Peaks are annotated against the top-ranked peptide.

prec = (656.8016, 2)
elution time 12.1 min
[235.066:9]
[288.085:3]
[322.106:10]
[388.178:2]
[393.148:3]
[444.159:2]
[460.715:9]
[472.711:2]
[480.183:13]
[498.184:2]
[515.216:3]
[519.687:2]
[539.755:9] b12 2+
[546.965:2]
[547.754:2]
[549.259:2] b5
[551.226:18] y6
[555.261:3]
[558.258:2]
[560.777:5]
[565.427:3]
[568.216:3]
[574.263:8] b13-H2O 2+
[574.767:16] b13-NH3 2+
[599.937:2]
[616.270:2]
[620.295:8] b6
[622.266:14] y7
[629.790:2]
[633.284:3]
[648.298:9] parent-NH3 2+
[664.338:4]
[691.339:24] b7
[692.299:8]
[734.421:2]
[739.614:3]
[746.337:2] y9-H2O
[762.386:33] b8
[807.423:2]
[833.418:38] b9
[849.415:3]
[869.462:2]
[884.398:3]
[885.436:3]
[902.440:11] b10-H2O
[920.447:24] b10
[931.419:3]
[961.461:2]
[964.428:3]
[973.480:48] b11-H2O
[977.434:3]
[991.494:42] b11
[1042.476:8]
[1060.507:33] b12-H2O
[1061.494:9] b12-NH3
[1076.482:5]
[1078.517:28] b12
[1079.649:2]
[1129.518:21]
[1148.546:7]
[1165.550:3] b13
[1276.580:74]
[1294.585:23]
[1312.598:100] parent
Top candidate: KASFDAAAASASSE, probability 0.99
Chemical formula: C54H85N15O23
Monoisotopic mass: 1311.5943 Da
Explained intensity: 64%
Cleavages seen: 9 of 13
From protein: Small ribosomal subunit protein mS31 (mrps-31, Q09261)
Observed mass: 1311.589 Da
Residues the ladder does not order: K1-D5

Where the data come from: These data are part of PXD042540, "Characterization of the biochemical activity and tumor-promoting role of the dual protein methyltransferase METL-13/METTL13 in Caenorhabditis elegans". Origin (species): Caenorhabditis elegans. Proteolytic enzyme: Glu-C.